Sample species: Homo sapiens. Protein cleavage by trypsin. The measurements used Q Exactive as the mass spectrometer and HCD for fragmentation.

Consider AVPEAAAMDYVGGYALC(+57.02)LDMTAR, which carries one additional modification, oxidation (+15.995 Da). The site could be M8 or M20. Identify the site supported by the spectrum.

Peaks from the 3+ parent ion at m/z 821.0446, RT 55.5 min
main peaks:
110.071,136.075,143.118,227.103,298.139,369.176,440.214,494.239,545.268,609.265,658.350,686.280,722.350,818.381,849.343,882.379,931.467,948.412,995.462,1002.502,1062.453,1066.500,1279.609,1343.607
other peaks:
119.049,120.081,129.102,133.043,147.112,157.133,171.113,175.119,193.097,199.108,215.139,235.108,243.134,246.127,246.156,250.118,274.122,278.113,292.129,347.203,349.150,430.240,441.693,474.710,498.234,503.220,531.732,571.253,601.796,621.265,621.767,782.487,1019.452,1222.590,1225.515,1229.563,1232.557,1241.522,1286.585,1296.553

The site is M20, and the peptide is written AVPEAAAMDYVGGYALC(+57.02)LDM(+15.99)TAR. Judged by y6 at 722.350, y7 at 882.379 and y8 at 995.462, the fit is to M20 and not to M8.

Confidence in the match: confident, 99%
Fragment matches: 133.043 imm. C(cam), 136.075 imm. Y, 143.118 a2, 171.113 b2, 175.119 y1, 199.108 internal PE-CO, 227.103 internal PE, 235.108 internal YA, 246.127 internal LC(+57.02)-CO, 246.156 y2, 274.122 internal LC(+57.02), 278.113 internal GGY, 292.129 internal GYA, 298.139 internal PEA, 347.203 y3, 349.150 internal GGYA, 369.176 internal PEAA, 430.240 y4-CH4SO, 440.214 internal PEAAA, 441.693 y7^2, 494.239 y4, 498.234 y8^2, 545.268 y5-CH4SO, 571.253 internal PEAAAM, 609.265 y5, 658.350 y6-CH4SO, 722.350 y6, 818.381 y7-CH4SO, 882.379 y7, 931.467 y8-CH4SO, 995.462 y8, 1002.502 y9-CH4SO, 1019.452 b10, 1066.500 y9, 1222.590 y11-CH4SO, 1229.563 y10, 1232.557 b13, 1279.609 y12-CH4SO, 1286.585 y11, 1343.607 y12